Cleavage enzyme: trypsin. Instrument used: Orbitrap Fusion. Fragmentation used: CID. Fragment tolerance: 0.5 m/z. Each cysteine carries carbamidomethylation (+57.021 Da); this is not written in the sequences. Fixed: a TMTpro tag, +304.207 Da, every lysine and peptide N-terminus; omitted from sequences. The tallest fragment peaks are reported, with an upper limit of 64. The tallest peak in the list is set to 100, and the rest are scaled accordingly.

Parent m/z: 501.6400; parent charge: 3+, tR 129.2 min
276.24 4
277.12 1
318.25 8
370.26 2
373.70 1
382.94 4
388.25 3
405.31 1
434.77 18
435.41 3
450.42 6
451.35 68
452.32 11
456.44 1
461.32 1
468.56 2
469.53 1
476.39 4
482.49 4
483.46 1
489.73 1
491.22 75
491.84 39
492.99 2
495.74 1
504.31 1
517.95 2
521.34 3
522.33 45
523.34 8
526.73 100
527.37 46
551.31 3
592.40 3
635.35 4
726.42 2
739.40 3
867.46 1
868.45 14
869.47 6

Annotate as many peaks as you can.
y1 +K: 451.35
y2 +A: 522.33
y3 +L: 635.35
y3++: 318.25
y4++ +E: 382.94
b3 +SSL: 592.40
b4 +F: 739.40
b4++: 370.26
b5 +E: 868.45
b5++: 434.77
b6++ +L: 491.22
b7++ +A: 526.73
b7-H2O++: 517.95
y1 M+1: 452.32
y2 M+1: 523.34
b5 M+1: 869.47

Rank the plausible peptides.
SSLFELAK
Confidence: near certain
Also possible: none